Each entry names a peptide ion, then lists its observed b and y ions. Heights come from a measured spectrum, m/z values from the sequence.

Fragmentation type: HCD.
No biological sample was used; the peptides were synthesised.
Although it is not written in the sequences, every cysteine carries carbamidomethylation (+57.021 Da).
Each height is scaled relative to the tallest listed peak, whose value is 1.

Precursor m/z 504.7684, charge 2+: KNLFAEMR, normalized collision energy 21
175.119(0.05) (y1),
243.145(0.09) (b2),
306.159(0.40) (y2),
356.229(0.10) (b3),
435.202(0.05) (y3),
503.298(0.04) (b4),
506.239(0.17) (y4),
574.335(0.02) (b5),
653.308(0.33) (y5),
703.377(0.26) (b6),
766.392(0.35) (y6),
834.418(0.02) (b7),
880.435(1.00) (y7)

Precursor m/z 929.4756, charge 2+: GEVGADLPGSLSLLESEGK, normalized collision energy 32
147.113(0.01) (y1),
187.071(0.13) (b2),
204.134(0.06) (y2),
286.140(0.09) (b3),
333.177(0.02) (y3),
343.161(0.21) (b4),
414.198(0.06) (b5),
420.209(0.11) (y4),
529.225(0.07) (b6),
549.251(0.10) (y5),
608.825(0.09) (y12²⁺),
642.309(0.06) (b7),
662.336(0.14) (y6),
665.367(0.01) (y13²⁺),
775.420(0.06) (y7),
862.452(0.12) (y8),
883.416(0.01) (b10),
975.536(0.05) (y9),
996.500(0.01) (b11),
1062.568(0.05) (y10),
1119.589(0.09) (y11),
1216.642(1.00) (y12),
1329.726(0.09) (y13),
1444.753(0.07) (y14),
1515.790(0.02) (y15),
1572.812(0.04) (y16)

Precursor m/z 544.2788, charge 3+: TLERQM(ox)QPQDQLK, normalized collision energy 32
147.113(0.12) (y1),
215.139(0.28) (b2),
250.645(0.01) (b4²⁺),
260.197(0.07) (y2),
314.674(0.03) (b5²⁺),
344.182(0.01) (b3),
364.701(0.24) (y6²⁺),
388.192(0.06) (b6²⁺),
388.255(0.10) (y3),
452.221(0.02) (b7²⁺),
500.283(0.04) (b4),
500.748(0.01) (b8²⁺),
503.282(0.14) (y4),
628.341(0.08) (b5),
631.341(0.09) (y5),
644.327(0.12) (y10²⁺),
708.849(1.00) (y11²⁺),
728.394(0.84) (y6),
765.391(0.17) (y12²⁺),
775.377(0.16) (b6),
856.452(0.01) (y7),
903.435(0.09) (b7),
1243.574(0.01) (b10)